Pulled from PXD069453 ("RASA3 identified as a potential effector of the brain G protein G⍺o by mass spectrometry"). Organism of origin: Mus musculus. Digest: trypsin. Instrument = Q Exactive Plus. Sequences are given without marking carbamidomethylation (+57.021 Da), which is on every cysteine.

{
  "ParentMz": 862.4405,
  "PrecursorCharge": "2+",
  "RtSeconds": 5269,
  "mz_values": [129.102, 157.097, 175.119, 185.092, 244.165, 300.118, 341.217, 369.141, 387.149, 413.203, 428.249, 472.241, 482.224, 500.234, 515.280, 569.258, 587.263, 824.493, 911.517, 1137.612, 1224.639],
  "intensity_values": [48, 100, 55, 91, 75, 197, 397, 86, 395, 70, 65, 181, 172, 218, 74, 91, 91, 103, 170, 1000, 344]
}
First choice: SPSDLSPESPVLSSPPK
Match confidence: 99%
Mods: none
Elemental formula: C75H122N18O28
Calculated monoisotopic mass: 1722.8676 Da
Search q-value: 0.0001
Measured neutral mass: 1722.866 Da
Order not fixed by the main ion series: S1-P2, S3-D4, P7-E8, P10-L12, P16-K17
Labelled peaks: 129.102 (y1-H2O), 157.097 (a2), 185.092 (b2), 244.165 (y2), 300.118 (PSD internal), 341.217 (y3), 369.141 (b4-H2O), 387.149 (b4), 413.203 (PSDL internal), 428.249 (y4), 472.241 (a5), 482.224 (b5-H2O), 500.234 (b5), 515.280 (y5), 569.258 (b6-H2O), 587.263 (b6), 824.493 (y8), 911.517 (y9), 1137.612 (y11), 1224.639 (y12)